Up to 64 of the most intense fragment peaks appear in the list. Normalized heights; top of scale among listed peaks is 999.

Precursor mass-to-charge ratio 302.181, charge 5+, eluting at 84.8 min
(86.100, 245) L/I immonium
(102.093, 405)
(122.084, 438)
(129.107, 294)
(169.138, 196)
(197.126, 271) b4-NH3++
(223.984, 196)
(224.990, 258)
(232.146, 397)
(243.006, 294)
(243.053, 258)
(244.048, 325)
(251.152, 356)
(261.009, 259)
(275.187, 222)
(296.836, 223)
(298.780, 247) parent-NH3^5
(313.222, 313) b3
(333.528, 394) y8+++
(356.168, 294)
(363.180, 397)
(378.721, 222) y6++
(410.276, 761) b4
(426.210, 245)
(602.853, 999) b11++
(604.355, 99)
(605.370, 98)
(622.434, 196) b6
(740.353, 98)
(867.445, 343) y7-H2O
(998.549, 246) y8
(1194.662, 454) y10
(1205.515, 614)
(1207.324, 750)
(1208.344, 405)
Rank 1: KIAPVIEQTSHKR (90%)
Mods: none; Intensity explained: 40%; Protein match: Beta sliding clamp (dnaN, O25242); Observed mass: 1505.869 Da; Residues the ladder does not order: K1-A3, Q8-H11, K12-R13

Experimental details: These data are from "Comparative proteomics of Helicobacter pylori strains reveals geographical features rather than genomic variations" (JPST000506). Sample details: organism: Helicobacter pylori. Proteolysis: trypsin.